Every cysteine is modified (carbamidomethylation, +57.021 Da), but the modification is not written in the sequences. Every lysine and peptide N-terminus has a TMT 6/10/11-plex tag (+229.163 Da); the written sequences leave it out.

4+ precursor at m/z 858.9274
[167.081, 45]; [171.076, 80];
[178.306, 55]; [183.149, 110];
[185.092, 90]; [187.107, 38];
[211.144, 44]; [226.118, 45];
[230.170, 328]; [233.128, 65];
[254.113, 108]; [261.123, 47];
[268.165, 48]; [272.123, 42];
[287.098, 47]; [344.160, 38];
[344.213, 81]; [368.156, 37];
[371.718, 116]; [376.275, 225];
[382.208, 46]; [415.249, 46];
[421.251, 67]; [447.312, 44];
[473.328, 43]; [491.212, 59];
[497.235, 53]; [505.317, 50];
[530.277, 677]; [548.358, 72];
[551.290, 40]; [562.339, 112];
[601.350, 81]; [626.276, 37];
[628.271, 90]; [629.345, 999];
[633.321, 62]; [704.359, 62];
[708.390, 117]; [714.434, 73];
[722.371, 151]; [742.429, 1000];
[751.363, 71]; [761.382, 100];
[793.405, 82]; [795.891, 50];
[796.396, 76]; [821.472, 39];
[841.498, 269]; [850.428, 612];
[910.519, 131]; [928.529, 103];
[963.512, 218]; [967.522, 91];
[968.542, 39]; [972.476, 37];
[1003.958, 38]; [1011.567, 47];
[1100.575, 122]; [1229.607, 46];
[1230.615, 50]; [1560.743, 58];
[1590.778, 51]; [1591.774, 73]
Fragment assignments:
m/z 376.275: y1 +K
m/z 505.317: y2 +E
m/z 562.339: y3 +G
m/z 722.371: y4 +C
m/z 793.405: y5 +A
m/z 850.428: y6 +G
m/z 963.512: y7 +I
m/z 1100.575: y8 +H
m/z 1229.607: y9 +E
m/z 1590.778: y12 +PYT
m/z 795.891: y12(2+)
m/z 344.213: b1 +N
m/z 415.249: b2 +A
m/z 530.277: b3 +D
m/z 629.345: b4 +V
m/z 742.429: b5 +L
m/z 841.498: b6 +V
m/z 928.529: b7 +S
m/z 704.359: y4-H2O
m/z 910.519: b7-H2O
m/z 1011.567: b8-H2O
m/z 601.350: a4
m/z 714.434: a5
m/z 167.081: internal SP-H2O
m/z 183.149: internal PL-CO
m/z 185.092: internal SP
m/z 187.107: internal VS
m/z 211.144: internal PL
m/z 233.128: internal PY-CO
m/z 261.123: internal PY
m/z 268.165: internal PLG
m/z 287.098: internal GND
m/z 368.156: internal TEH
m/z 382.208: internal PLGN
m/z 491.212: internal EPYT
m/z 497.235: internal PLGND
m/z 626.276: internal PLGNDE
m/z 628.271: internal PYTEH
m/z 230.170: whole tag
m/z 796.396: y12(2+)+i
m/z 1230.615: y9+i
m/z 1591.774: y12+i
Best hit: NADVLVSTTSPLGNDEPYTEHIGACGEK (prob. 99%)
Elemental formula: C141[13C]8H236N36[15N]2O52S
Calculated monoisotopic mass: 3431.6921 Da
Precursor error: -3.4 ppm
Matched intensity: 83%
Bond coverage: 17 of 27
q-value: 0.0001
Organism: Mus musculus
Measured neutral mass: 3431.680 Da

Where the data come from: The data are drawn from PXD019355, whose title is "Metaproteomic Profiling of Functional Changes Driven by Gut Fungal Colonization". Taxon: Mus musculus. Experimental condition: material: jejunal tissue. Proteins were cut into peptides with trypsin. The measurements used Orbitrap Fusion Lumos as the mass spectrometer and HCD for fragmentation.